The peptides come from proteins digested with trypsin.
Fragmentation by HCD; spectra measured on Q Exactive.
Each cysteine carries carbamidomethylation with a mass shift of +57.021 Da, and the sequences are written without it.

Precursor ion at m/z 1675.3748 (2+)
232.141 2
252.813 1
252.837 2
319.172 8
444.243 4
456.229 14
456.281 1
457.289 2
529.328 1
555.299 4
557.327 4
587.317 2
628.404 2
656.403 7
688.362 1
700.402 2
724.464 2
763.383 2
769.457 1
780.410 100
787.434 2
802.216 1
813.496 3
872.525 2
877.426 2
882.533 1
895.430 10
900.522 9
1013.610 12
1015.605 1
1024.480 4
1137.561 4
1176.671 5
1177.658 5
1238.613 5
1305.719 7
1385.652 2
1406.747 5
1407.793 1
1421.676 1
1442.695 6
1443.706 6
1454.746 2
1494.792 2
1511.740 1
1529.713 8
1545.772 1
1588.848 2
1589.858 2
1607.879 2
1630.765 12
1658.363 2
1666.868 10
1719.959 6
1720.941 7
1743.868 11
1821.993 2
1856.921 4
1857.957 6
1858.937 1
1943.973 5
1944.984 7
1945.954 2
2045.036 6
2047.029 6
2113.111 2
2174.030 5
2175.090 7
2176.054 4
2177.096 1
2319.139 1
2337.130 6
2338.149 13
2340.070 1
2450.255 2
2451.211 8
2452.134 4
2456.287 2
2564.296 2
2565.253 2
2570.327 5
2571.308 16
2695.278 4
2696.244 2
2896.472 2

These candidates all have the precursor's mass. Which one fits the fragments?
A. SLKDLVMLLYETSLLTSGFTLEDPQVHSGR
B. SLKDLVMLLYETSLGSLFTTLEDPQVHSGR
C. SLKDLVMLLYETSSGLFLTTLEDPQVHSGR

SLKDLVMLLYETSLLTSGFTLEDPQVHSGR, option A.

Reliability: firm
Annotation: 232.141 (y2), 319.172 (y3), 456.229 (y4), 555.299 (y5), 780.410 (y7), 895.430 (y8), 1024.480 (y9), 1137.561 (y10), 1238.613 (y11), 1442.695 (y13), 1529.713 (y14), 1630.765 (y15), 1743.868 (y16), 1856.921 (y17), 1943.973 (y18), 2045.036 (y19), 2174.030 (y20), 2337.130 (y21), 2450.255 (y22), 444.243 (b4), 557.327 (b5), 656.403 (b6), 787.434 (b7), 900.522 (b8), 1013.610 (b9), 1176.671 (b10), 1305.719 (b11), 1406.747 (b12), 1719.959 (b15), 2570.327 (b23), 763.383 (y7-NH3), 877.426 (y8-H2O), 1511.740 (y14-H2O), 2319.139 (y21-H2O), 1588.848 (b14-H2O), 1589.858 (b14-NH3), 628.404 (a6), 872.525 (a8), 1666.868 (p-NH3++), 456.281 (int(KDLV)), 1443.706 (y13 M+1), 1944.984 (y18 M+1), 2338.149 (y21 M+1)